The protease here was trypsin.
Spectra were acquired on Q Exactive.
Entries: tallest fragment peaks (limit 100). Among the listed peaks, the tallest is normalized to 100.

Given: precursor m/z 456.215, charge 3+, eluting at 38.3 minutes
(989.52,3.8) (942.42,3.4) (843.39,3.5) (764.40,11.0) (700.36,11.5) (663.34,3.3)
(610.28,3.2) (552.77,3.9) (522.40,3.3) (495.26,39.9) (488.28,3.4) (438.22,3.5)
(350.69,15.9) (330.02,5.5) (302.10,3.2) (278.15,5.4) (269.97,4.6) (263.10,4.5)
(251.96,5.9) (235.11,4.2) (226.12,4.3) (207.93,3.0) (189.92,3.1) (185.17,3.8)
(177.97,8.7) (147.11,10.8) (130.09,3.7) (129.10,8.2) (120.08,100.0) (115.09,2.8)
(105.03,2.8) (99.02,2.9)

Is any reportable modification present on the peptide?
No modifications to list.

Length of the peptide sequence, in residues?
It contains 11 residues.

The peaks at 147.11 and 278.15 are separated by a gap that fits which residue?
The gap comes to 131.04. The residue that fits is methionine (M), residue mass 131.04.

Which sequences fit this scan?
FDDPQTQKEMK
Confidence in the match: near certain, 99%

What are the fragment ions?
120.08: immonium F
129.10: y(1)-18
130.09: y(1)-17
147.11: y(1)
226.12: int PQ
235.11: a(2)
263.10: b(2)
278.15: y(2)
438.22: y(7)-17^2
495.26: y(8)^2
552.77: y(9)^2
610.28: y(10)^2
663.34: y(5)
764.40: y(6)
942.42: b(8)-18
989.52: y(8)